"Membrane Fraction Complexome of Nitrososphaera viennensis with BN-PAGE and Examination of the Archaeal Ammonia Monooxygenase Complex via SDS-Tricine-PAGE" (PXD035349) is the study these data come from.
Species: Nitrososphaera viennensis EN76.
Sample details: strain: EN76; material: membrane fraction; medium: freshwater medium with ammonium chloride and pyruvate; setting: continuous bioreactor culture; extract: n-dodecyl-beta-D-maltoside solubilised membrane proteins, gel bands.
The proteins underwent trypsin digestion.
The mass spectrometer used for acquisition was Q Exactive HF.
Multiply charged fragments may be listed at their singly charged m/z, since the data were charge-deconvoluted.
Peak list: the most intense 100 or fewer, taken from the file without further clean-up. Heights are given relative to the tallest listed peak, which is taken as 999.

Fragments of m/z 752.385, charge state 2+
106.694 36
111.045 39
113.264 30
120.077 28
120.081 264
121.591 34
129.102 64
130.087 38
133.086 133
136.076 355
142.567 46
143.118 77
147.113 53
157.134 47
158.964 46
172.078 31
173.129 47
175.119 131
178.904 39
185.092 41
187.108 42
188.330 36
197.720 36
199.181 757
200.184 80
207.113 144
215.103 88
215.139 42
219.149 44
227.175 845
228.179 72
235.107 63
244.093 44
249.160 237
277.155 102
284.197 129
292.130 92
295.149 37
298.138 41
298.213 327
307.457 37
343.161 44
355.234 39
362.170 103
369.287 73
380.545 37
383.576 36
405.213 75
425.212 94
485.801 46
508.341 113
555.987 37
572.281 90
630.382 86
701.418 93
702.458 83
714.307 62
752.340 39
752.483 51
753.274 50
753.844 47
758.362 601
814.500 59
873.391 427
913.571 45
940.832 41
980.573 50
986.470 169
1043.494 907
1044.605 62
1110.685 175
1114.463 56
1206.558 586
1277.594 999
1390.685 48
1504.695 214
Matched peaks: imm(F) at 120.08, imm(Y) at 136.08, y1+ at 175.12, a2+ at 199.18, a2+ isotope at 200.18, int(AY-CO) at 207.11, b2+ at 227.18, b2+ isotope at 228.18, int(AY) at 235.11, int(AYG) at 292.13, b3+ at 298.21, int(LAYG) at 405.21, y3+ at 425.21, y4+ at 572.28, y5+ at 758.36, y6+ at 873.39, y7+ at 986.47, y8+ at 1043.49, y9+ at 1206.56, y10+ at 1277.59, y11+ at 1390.69
Top hit: ILAYGIDWFSYR, probability 99%
Calculated mass: 1502.7558 Da | Matched intensity: 67% | Bond coverage: 10 of 11 | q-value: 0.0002 | Protein's organism: Nitrososphaera viennensis | Stretches of unproven order: S10-Y11